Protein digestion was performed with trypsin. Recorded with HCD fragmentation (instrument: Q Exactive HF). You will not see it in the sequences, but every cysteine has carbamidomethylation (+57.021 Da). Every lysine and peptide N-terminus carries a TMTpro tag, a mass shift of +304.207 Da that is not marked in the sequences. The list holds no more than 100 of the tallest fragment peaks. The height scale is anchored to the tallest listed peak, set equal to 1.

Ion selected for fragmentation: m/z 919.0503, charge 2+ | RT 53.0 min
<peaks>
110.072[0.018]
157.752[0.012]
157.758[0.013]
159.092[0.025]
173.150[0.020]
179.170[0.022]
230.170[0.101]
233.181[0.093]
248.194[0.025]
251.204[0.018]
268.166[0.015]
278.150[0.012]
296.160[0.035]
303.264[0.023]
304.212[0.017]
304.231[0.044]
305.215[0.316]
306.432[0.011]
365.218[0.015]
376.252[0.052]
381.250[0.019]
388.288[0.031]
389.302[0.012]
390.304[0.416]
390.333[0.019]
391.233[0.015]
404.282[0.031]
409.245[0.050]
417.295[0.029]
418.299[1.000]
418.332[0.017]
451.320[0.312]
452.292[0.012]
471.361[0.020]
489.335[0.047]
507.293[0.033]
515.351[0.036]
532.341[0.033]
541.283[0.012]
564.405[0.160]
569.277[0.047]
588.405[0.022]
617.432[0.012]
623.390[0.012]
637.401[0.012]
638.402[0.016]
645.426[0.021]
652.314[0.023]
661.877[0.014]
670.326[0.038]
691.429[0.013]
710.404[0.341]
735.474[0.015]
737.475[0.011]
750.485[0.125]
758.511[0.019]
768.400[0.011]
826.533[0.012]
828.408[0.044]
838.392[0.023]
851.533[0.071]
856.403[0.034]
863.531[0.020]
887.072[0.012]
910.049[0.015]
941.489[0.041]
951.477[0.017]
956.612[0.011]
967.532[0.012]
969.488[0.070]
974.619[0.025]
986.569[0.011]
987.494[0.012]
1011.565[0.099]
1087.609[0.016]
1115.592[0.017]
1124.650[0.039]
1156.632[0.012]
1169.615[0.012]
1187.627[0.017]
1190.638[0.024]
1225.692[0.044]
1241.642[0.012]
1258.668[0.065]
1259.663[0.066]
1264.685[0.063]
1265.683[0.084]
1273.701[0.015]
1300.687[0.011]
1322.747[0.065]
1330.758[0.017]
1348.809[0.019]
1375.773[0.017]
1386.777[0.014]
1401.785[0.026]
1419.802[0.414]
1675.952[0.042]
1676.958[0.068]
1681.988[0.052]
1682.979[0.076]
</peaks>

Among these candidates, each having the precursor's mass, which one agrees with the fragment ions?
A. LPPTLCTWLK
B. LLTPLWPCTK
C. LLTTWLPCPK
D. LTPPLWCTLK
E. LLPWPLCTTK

A, which is LPPTLCTWLK. Matching the b and y ions to the spectrum gives 18 for A, 5 for B, 5 for C, 10 for D and 5 for E.

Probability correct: 0.99
Marked peaks:
159.092  W immonium
278.150  int PPT-H2O
296.160  int PPT
305.215  tag ion
390.304  a1
409.245  int PPTL
418.299  b1
451.320  y1
515.351  b2
564.405  y2
569.277  int PPTLC
661.877  y8²⁺
670.326  int PPTLCT
710.404  y9²⁺
750.485  y3
826.533  b5
851.533  y4
910.049  precursor-H2O²⁺
986.569  b6
1011.565  y5
1087.609  b7
1124.650  y6
1225.692  y7
1273.701  b8
1322.747  y8
1386.777  b9
1401.785  y9-H2O
1419.802  y9